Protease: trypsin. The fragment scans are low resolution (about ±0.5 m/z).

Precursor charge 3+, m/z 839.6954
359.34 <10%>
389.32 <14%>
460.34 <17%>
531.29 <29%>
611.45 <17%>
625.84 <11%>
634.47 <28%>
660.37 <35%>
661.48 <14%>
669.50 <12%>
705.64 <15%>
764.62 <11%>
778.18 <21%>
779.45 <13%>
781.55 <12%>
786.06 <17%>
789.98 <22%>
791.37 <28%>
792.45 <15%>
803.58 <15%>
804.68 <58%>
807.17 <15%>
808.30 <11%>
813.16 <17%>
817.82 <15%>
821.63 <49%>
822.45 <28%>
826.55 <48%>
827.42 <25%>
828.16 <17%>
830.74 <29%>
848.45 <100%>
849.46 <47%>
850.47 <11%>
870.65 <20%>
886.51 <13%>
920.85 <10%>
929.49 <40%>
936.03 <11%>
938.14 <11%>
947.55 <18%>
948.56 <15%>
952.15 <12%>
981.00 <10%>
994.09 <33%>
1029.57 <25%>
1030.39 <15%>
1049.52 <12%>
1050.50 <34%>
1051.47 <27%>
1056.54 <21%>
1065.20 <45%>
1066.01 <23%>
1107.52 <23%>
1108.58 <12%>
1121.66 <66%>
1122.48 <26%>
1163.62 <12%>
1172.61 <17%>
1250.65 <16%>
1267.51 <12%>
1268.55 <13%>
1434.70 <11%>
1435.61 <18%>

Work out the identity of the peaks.
y3 (389.32) | y4 (460.34) | y5 (531.29) | y6 (660.37) | y7 (791.37) | y8 (848.45) | y9 (947.55) | y10 (1107.52) | y11 (1267.51) | y11^2 (634.47) | y16^2 (870.65) | y17^2 (952.15) | b6 (778.18) | b9 (1050.50) | b12^2 (705.64) | b13^2 (786.06) | b16^2 (929.49) | b17^2 (994.09) | b18^2 (1029.57) | b19^2 (1065.20) | b20^2 (1121.66) | b14-18^2 or y15^2 (826.55) | y6 M+1 (661.48) | y7 M+1 (792.45) | y8 M+1 (849.46) | b9 M+1 (1051.47) | y10 M+1 (1108.58)

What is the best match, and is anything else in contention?
GFC[Carbamidomethyl]HLYSGQEAC[Carbamidomethyl]C[Carbamidomethyl]VGMEAAITR, probability 99%

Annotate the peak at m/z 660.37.
The ion at m/z 660.37 is y6, corresponding to the last 6 residues (EAAITR), charge 1+.

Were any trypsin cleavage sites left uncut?
No site was missed.